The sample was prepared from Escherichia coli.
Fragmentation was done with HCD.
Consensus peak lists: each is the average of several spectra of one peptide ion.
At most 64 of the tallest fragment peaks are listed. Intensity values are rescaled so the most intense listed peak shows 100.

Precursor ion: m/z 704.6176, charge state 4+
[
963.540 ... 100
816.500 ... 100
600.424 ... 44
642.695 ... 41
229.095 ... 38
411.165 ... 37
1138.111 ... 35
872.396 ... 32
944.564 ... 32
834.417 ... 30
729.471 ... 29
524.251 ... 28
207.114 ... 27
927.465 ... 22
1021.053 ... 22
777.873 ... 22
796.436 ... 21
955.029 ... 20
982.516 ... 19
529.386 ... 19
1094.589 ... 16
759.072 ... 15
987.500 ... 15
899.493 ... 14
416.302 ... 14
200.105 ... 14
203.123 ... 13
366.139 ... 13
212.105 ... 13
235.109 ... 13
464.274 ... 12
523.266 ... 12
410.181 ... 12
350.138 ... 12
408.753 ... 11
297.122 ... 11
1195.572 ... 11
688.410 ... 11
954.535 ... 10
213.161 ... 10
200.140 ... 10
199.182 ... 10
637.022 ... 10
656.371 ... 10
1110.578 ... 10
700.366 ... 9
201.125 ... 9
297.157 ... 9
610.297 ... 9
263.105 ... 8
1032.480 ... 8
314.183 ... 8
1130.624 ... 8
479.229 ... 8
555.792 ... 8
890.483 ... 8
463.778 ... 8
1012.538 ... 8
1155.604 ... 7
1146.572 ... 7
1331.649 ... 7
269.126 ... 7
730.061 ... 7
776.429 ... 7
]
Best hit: QAGGNISFDPNIRSDLWQSEALLRK
Estimated confidence: 0.99
Chemical formula: C123H195N37O39
Intensity explained: 78%
Backbone bonds with an ion: 11 of 24
Peak labels: 963.540 (y16^2) | 816.500 (y7) | 600.424 (y5) | 642.695 (y16^3) | 229.095 (int(GGN)) | 411.165 (b5-17) | 1138.111 (y19^2) | 872.396 (b9-18) | 944.564 (y8) | 834.417 (b16-18^2) | 729.471 (y6) | 524.251 (b6-17) | 207.114 (int(SF-28)) | 927.465 (b17-18^2) | 1021.053 (y17^2) | 777.873 (b15-18^2) | 955.029 (y16-17^2) | 529.386 (y4) | 1094.589 (y18^2) | 759.072 (y19^3) | 416.302 (y3) | 200.105 (b2) | 212.105 (int(PN)) | 235.109 (int(SF)) | 464.274 (y8-17^2) | 523.266 (b6-18) | 410.181 (b5-18) | 350.138 (int(SFD)) | 408.753 (y7^2) | 297.122 (b4-17) | 954.535 (y16-18^2) | 200.140 (y3-17^2) | 700.366 (precursor-17^4) | 201.125 (int(IS)) | 610.297 (b7-18) | 263.105 (int(FD)) | 463.778 (y8-18^2) | 1012.538 (y17-17^2) | 730.061 (y18^3)